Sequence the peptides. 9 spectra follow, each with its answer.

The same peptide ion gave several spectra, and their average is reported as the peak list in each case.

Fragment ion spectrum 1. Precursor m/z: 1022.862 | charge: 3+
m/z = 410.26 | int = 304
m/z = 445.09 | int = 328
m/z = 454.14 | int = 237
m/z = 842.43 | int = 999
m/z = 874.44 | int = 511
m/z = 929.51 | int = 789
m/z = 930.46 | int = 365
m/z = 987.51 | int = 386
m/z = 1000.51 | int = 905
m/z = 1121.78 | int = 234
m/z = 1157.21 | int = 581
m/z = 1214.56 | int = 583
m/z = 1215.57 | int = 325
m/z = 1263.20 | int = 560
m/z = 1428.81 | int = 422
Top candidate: VEADEPIAQIETDKVTIDVASPEAGVIEK (probable)
Calculated monoisotopic mass: 3065.5656 Da
Peaks accounted for: 842.43 (y8) | 1000.51 (y10) | 929.51 (y9) | 1214.56 (y12) | 1157.21 (y22++) | 1428.81 (y14) | 930.46 (y9 isotope) | 1215.57 (y12 isotope) | 1121.78 (y21++)

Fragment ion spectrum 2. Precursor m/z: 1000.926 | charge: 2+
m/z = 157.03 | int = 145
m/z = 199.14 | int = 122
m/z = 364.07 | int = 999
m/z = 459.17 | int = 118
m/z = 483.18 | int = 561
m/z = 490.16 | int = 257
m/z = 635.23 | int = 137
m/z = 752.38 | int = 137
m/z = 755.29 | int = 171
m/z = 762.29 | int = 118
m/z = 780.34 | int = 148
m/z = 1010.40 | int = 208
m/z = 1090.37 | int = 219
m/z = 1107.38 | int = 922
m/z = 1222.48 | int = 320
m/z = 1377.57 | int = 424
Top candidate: TM[Oxidation]DFLGVNPNSFDGHGNY (probable)
Calculated monoisotopic mass: 1999.8370 Da
Peaks accounted for: 364.07 (b3) | 1107.38 (y10) | 483.18 (a4) | 1377.57 (y13) | 490.16 (y4) | 1090.37 (y10-NH3) | 1010.40 (y9) | 780.34 (b7) | 752.38 (a7) | 762.29 (b7-H2O)

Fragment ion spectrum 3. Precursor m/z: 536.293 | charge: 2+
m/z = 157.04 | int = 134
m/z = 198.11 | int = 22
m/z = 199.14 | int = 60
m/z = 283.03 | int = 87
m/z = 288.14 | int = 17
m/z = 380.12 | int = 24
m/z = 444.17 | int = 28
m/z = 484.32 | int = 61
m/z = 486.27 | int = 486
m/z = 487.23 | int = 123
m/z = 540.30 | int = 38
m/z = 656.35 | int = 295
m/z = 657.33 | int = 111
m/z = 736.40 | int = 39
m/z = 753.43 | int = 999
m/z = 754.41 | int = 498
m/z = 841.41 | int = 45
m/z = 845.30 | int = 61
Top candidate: SGSSPVAPTIR (probable)
Calculated monoisotopic mass: 1070.5720 Da
Peaks accounted for: 753.43 (y7) | 754.41 (y7 isotope) | 486.27 (y4) | 656.35 (y6) | 157.04 (y1-H2O) | 487.23 (y4 isotope) | 657.33 (y6 isotope) | 736.40 (y7-NH3) | 540.30 (y5-NH3) | 288.14 (y2)

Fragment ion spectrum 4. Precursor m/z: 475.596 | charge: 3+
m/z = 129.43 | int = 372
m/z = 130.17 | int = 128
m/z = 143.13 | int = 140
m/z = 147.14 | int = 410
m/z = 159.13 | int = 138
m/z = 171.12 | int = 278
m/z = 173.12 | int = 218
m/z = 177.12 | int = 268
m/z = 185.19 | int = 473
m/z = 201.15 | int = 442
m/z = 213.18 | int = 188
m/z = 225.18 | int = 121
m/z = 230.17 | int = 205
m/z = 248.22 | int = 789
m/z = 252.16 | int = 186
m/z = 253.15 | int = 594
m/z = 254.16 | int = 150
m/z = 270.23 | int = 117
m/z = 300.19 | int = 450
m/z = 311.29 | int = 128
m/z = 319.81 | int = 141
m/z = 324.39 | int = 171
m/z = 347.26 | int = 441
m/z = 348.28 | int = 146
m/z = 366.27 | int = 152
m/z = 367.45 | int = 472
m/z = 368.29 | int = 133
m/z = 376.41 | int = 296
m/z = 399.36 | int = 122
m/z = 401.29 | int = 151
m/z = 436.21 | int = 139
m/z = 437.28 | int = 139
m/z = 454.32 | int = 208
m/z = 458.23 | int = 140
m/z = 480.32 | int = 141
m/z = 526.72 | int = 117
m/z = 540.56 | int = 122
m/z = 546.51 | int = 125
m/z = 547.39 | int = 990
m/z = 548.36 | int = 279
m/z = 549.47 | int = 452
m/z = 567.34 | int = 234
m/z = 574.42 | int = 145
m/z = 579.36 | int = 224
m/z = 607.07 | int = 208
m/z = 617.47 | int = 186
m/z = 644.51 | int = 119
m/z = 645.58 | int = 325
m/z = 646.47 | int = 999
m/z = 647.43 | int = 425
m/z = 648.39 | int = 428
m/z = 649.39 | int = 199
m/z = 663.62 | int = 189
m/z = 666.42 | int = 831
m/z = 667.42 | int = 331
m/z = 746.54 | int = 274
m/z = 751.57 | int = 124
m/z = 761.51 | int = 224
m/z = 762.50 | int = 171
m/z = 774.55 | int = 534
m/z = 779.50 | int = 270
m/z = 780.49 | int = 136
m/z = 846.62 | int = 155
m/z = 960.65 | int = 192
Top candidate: VLDHNSIVAEVTK (confident)
Calculated monoisotopic mass: 1423.7671 Da
Peaks accounted for: 646.47 (y6) | 547.39 (y5) | 666.42 (b6) | 248.22 (y2) | 185.19 (a2) | 549.47 (y10++) | 300.19 (a3) | 347.26 (y3) | 648.39 (b6-H2O) | 647.43 (y6 isotope) | 147.14 (y1) | 667.42 (b6 isotope) | 548.36 (y5 isotope) | 779.50 (b7) | 761.51 (b7-H2O) | 579.36 (b5) | 607.07 (y11++) | 649.39 (b6-H2O isotope) | 960.65 (y9) | 663.62 (y12++) | 213.18 (b2) | 846.62 (y8) | 780.49 (b7 isotope) | 130.17 (y1-NH3)

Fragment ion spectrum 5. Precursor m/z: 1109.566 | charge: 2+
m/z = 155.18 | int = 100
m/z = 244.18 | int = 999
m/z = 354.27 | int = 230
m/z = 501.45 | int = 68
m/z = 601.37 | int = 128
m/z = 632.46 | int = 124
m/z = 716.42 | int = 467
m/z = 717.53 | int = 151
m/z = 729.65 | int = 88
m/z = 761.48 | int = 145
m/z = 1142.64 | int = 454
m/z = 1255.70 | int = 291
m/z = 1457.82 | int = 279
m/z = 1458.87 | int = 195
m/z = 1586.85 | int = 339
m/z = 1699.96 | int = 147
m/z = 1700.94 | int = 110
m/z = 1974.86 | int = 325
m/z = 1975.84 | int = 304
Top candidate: RVTDEDIEALLSDEIFQPK (probable)
Calculated monoisotopic mass: 2217.1165 Da
Peaks accounted for: 244.18 (y2) | 716.42 (b6) | 1142.64 (b10) | 1586.85 (b14) | 1974.86 (b17) | 1975.84 (b17 isotope) | 1255.70 (b11) | 1457.82 (b13) | 354.27 (y3-H2O) | 1458.87 (b13 isotope) | 717.53 (b6 isotope) | 1699.96 (b15) | 761.48 (y6) | 601.37 (b5) | 632.46 (y5) | 1700.94 (b15 isotope) | 729.65 (b13++) | 501.45 (y4-H2O)

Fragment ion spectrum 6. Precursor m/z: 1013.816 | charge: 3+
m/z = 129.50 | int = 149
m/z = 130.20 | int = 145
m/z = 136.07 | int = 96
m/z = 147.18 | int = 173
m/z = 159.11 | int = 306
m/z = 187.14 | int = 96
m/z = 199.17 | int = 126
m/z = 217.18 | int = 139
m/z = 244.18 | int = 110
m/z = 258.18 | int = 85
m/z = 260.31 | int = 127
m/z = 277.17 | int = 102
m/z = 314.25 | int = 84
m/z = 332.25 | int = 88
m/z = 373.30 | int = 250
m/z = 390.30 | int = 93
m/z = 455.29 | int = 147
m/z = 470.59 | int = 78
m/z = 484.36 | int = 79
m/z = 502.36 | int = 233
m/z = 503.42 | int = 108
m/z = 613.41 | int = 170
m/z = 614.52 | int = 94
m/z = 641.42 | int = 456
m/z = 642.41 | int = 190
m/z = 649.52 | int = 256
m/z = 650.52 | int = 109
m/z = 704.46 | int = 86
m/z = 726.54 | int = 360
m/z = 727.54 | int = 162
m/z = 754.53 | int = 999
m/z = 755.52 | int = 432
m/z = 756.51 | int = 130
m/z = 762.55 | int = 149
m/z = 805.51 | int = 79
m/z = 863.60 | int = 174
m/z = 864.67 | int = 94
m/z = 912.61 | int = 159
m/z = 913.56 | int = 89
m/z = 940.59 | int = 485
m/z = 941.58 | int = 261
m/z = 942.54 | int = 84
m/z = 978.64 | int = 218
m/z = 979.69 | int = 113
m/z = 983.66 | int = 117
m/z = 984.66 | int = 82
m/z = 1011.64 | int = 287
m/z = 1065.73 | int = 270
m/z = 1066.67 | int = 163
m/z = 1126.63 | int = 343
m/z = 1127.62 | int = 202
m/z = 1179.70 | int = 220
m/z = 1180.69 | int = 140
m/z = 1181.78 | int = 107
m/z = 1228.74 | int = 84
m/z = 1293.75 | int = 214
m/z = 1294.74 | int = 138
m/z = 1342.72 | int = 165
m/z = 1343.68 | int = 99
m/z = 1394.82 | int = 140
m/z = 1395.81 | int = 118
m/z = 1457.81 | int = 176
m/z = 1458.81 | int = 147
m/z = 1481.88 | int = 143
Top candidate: RSPNWIWADTDDTSTNNSDTLFELIK (confident)
Calculated monoisotopic mass: 3038.4258 Da
Peaks accounted for: 754.53 (b6) | 940.59 (b7) | 641.42 (b5) | 755.52 (b6 isotope) | 726.54 (a6) | 1126.63 (b9) | 159.11 (Imm-W) | 1011.64 (b8) | 1065.73 (y9) | 941.58 (b7 isotope) | 649.52 (y5) | 373.30 (y3) | 502.36 (y4) | 1179.70 (y10) | 978.64 (y8) | 1293.75 (y11) | 1127.62 (b9 isotope) | 642.41 (b5 isotope) | 1457.81 (b12) | 863.60 (y7) | 147.18 (y1) | 613.41 (a5) | 1342.72 (b11) | 1066.67 (y9 isotope) | 912.61 (a7) | 762.55 (y6) | 1458.81 (b12 isotope) | 455.29 (b4) | 130.20 (y1-NH3) | 1481.88 (y13) | 1394.82 (y12) | 1180.69 (y10 isotope) | 1294.74 (y11 isotope) | 260.31 (y2) | 1395.81 (y12 isotope) | 979.69 (y8 isotope) | 244.18 (b2) | 650.52 (y5 isotope) | 1343.68 (b11 isotope) | 864.67 (y7 isotope) | 484.36 (y4-H2O) | 470.59 (b7++)

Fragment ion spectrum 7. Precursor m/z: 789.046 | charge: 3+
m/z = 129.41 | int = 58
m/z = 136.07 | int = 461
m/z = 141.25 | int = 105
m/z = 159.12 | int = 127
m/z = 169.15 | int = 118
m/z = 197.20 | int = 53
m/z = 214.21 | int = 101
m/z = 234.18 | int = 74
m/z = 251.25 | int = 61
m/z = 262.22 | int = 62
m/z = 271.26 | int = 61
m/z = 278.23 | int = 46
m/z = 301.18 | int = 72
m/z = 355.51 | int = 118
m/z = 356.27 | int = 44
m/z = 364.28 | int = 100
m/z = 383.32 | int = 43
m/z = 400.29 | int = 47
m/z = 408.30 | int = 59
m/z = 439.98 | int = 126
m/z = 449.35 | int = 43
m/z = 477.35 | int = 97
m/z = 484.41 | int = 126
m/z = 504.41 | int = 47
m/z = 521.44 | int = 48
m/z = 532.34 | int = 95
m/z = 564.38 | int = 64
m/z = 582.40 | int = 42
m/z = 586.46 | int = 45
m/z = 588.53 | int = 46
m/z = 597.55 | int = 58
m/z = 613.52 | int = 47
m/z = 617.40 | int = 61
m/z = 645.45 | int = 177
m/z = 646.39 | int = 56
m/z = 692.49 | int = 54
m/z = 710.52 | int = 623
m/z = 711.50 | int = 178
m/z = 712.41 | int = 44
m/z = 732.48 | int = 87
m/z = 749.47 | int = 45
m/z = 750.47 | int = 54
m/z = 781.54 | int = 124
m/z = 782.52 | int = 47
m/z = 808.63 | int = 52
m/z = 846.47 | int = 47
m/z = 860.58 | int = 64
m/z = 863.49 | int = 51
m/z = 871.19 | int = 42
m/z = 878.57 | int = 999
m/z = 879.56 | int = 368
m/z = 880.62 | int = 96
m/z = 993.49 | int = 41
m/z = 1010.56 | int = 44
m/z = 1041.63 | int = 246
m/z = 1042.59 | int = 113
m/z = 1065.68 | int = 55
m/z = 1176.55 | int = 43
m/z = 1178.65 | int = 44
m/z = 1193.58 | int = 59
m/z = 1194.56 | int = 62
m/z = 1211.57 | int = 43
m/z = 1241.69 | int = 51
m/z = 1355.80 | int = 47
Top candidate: VNGEWYNFNSLYPAPEHLSK (confident)
Calculated monoisotopic mass: 2364.1175 Da
Peaks accounted for: 878.57 (y8) | 710.52 (y6) | 136.07 (Imm-Y) | 879.56 (y8 isotope) | 1041.63 (y9) | 711.50 (y6 isotope) | 159.12 (Imm-W) | 439.98 (y8++) | 484.41 (y4) | 781.54 (y7) | 1042.59 (y9 isotope) | 214.21 (b2) | 732.48 (b6-NH3) | 234.18 (y2) | 860.58 (y8-H2O) | 1194.56 (b10-NH3) | 271.26 (b3) | 1193.58 (b10-H2O) | 692.49 (y6-H2O) | 197.20 (b2-NH3) | 863.49 (b7) | 1241.69 (y11) | 521.44 (y9++) | 1355.80 (y12) | 613.52 (y5) | 782.52 (y7 isotope) | 846.47 (b7-NH3) | 400.29 (b4) | 749.47 (b6) | 586.46 (b5) | 1010.56 (b8) | 1211.57 (b10) | 383.32 (b4-NH3) | 993.49 (b8-NH3)

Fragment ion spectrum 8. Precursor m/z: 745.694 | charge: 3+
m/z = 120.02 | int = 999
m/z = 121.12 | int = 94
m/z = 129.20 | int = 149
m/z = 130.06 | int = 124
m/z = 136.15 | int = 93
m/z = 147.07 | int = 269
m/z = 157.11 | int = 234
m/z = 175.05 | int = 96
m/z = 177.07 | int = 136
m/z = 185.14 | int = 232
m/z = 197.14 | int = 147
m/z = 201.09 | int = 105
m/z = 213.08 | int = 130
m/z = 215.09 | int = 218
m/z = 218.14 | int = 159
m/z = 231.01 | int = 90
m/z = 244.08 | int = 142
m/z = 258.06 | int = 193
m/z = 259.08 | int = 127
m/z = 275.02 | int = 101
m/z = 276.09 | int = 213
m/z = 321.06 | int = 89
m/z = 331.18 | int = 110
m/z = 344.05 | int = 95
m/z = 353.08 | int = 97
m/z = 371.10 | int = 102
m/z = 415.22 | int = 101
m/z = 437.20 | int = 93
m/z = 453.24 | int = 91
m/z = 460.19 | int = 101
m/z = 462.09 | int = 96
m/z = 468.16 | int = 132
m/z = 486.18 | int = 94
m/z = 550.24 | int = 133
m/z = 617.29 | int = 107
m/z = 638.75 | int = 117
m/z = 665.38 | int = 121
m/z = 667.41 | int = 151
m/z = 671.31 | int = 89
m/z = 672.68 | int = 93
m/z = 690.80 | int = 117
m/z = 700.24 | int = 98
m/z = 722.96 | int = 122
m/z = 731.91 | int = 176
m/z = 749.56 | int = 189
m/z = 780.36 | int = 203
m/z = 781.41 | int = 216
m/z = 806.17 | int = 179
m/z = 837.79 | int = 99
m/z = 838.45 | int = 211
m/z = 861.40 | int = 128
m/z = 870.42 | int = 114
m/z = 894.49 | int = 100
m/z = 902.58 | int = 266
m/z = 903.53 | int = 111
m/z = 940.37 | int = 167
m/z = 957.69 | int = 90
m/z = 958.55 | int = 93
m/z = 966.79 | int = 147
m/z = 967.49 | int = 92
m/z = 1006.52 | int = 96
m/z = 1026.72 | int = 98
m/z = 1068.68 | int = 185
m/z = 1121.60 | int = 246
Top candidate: VGFQELVEM[Oxidation]M[Oxidation]VDHDIELAK (confident)
Calculated monoisotopic mass: 2234.0599 Da
Peaks accounted for: 120.02 (Imm-F) | 147.07 (y1) | 902.58 (y15++ or b8) | 157.11 (b2) | 781.41 (y13++) | 1068.68 (y18++) | 731.91 (y12++) | 940.37 (y8) | 218.14 (y2) | 667.41 (y11++) | 966.79 (y16++) | 331.18 (y3) | 201.09 (y2-NH3) | 460.19 (y4) | 415.22 (b4-NH3) | 671.31 (y6-NH3)

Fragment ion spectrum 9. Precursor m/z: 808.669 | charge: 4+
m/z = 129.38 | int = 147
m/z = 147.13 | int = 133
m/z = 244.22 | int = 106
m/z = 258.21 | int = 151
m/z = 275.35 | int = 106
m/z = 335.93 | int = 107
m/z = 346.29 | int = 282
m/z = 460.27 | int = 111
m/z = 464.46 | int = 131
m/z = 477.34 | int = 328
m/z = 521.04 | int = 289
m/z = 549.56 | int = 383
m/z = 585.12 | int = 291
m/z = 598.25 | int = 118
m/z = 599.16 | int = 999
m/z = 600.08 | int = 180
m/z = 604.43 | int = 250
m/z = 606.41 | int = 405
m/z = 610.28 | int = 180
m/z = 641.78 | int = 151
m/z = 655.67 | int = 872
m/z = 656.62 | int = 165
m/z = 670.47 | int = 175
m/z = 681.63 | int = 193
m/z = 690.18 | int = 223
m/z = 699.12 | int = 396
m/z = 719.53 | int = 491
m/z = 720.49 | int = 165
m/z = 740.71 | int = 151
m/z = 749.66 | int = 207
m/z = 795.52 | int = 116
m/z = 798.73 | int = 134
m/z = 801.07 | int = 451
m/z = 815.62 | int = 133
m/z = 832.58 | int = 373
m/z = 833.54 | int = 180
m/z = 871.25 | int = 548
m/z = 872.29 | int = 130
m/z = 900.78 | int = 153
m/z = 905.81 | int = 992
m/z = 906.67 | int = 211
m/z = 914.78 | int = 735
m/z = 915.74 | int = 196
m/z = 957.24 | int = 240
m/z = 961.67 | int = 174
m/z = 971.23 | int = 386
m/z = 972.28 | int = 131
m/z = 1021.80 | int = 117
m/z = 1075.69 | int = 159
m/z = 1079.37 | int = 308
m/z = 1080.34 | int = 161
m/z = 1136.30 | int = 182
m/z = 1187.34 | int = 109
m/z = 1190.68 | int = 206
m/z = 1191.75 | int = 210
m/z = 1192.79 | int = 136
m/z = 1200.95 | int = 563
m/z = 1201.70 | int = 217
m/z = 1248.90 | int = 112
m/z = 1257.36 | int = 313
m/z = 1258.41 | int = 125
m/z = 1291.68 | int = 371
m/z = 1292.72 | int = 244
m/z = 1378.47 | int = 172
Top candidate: RLREDGSLIGVLSTDQSLTDNELLEMAQK (confident)
Calculated monoisotopic mass: 3230.6453 Da
Peaks accounted for: 599.16 (b11++) | 905.81 (b17-H2O++) | 655.67 (b12++) | 914.78 (b17++) | 1200.95 (b22++) | 871.25 (b16++) | 719.53 (y6) | 801.07 (b22+++) | 606.41 (y5) | 699.12 (b13++) | 971.23 (b18++) | 549.56 (b10++) | 832.58 (y7) | 1291.68 (y11) | 477.34 (y4) | 1257.36 (b23++) | 1079.37 (b20++) | 521.04 (b9++) | 346.29 (y3) | 1292.72 (y11 isotope) | 1191.75 (b22-H2O++) | 749.66 (b14++) | 1190.68 (y10) | 681.63 (b19+++) | 1136.30 (b21++) | 833.54 (y7 isotope) | 610.28 (b17+++) | 670.47 (b5) | 961.67 (y8) | 1378.47 (b25++) | 720.49 (y6 isotope) | 1075.69 (y9) | 258.21 (y2-NH3) | 740.71 (b14-H2O++) | 147.13 (y1) | 464.46 (b8++) | 1021.80 (b19++) | 460.27 (y4-NH3) | 335.93 (b5++) | 275.35 (y2)

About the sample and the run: Organism: Zea mays. Fragmentation method: HCD. The fragment scans are low resolution (about ±0.5 m/z).